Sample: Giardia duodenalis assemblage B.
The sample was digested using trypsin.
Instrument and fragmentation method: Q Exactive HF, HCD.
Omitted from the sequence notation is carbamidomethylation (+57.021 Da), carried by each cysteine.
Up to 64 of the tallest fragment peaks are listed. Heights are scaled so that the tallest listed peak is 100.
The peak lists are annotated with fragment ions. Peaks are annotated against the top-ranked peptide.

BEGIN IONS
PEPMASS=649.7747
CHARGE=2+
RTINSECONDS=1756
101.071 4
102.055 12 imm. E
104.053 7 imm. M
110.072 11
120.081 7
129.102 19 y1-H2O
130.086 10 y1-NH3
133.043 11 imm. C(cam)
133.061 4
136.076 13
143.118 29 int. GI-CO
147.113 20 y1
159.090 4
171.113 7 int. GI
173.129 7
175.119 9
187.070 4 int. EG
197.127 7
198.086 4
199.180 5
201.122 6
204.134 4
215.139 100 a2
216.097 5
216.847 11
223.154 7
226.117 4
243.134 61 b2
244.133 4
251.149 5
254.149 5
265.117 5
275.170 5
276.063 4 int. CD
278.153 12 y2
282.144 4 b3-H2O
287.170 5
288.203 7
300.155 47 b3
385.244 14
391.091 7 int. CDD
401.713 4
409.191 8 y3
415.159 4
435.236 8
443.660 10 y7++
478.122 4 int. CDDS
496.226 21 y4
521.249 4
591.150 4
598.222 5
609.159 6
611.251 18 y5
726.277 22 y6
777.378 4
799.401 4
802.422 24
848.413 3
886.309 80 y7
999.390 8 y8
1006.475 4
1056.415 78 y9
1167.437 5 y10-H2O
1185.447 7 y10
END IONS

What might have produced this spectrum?
1. LEGICDDSMMK	0.99

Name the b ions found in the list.
b2 and b3.